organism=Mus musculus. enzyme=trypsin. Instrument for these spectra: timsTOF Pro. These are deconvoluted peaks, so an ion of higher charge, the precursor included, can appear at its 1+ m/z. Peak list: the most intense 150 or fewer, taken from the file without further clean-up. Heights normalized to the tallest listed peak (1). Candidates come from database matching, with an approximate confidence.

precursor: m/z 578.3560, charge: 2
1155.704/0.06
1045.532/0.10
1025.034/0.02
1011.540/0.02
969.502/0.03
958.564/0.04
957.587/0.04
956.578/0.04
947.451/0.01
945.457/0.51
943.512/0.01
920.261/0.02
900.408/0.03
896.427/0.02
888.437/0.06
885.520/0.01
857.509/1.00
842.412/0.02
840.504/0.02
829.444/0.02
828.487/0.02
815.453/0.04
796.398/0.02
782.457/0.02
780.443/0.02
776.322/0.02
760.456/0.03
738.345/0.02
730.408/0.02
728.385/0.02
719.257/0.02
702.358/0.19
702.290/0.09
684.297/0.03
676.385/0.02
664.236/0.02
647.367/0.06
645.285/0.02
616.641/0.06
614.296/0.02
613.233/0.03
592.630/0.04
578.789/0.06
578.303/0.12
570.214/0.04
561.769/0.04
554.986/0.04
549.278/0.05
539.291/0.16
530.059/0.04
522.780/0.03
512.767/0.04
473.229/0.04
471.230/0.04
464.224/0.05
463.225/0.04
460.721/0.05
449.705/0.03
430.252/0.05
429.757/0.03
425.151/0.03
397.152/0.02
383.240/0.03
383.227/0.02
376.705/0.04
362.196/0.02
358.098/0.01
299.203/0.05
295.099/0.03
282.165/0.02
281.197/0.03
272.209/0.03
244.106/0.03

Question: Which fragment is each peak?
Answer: b3-H2O 281.20; b3 299.20; y3 362.20; int PLTA 383.23; y6 647.37; y7 760.46; y8 857.51; y9 956.58; y9 M+1 957.59; parent 1155.70

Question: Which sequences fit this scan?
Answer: AKVPLTALSQK
Posterior probability: 0.95

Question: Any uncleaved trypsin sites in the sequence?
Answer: Yes, 1: after K2.